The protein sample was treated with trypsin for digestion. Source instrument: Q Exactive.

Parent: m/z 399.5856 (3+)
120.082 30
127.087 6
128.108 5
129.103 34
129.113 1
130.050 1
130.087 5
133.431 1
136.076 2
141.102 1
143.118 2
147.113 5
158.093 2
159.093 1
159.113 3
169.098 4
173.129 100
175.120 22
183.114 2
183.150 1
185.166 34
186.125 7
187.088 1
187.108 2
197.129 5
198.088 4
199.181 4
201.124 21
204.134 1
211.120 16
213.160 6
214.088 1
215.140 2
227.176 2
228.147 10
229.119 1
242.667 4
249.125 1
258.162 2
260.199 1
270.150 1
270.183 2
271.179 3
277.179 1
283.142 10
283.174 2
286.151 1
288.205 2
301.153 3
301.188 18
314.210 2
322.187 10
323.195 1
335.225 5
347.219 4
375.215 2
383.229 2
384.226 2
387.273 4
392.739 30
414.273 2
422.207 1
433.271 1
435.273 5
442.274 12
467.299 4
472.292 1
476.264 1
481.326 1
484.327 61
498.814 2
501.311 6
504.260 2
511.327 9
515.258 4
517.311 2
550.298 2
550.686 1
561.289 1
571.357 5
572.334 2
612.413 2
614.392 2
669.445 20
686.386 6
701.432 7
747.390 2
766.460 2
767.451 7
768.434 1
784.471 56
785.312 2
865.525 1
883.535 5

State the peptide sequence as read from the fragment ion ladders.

Precursor m/z 399.5856 at 3+ works out to 1195.735 Da neutral mass.

y series, read from the C-terminus, beginning at water plus a proton (19.018):
y1 175.120: +156.102 = R
y2 288.205: +113.085 = L/I
y3 387.273: +99.068 = V
y4 484.327: +97.054 = P
y6 669.445: +185.118 = a gap that may be G + K (this step gives no order)
y7 784.471: +115.026 = possibly D
y8 883.535: +99.064 = V
Final y -> MH+: 313.21 = a stretch that the mass alone does not identify

With a proton (1.007) as the starting point, the b ladder from the N-terminus reads:
b2 201.124: +200.117 = a gap that may be L/I + S, or T + V (this step gives no order)
b3 314.210: +113.086 = L/I

Together the steps give [gap 200.117]LV[gap 115.026][gap 185.118]PVLR, with each open stretch written as its mass. L is written for L/I.

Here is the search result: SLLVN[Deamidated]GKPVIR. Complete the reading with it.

200.117 Da is SL, whose residues add up to 200.116.
115.026 Da is N[Deamidated], whose residues add up to 115.027.
185.118 Da is GK, whose residues add up to 185.116.
The whole peptide comes to 1195.729 Da, against 1195.735 measured.

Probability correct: 0.99
Fragment ions:
- R immonium, 129.113
- y1-NH3, 158.093
- a2, 173.129
- y1, 175.120
- b2-H2O, 183.114
- int. LV-CO, 185.166
- int. GK, 186.125
- int. PV, 197.129
- int. LL-CO, 199.181
- b2, 201.124
- int. LV, 213.160
- int. LL, 227.176
- y4^2, 242.667
- y2-NH3, 271.179
- y2, 288.205
- int. N[Deamidated]GK, 301.153
- b3, 314.210
- y6^2, 335.225
- y7-NH3^2, 384.226
- y3, 387.273
- y7^2, 392.739
- y8^2, 442.274
- y4-NH3, 467.299
- y4, 484.327
- y9^2, 498.814
- y6, 669.445
- y7-NH3, 767.451
- y7, 784.471
- y8, 883.535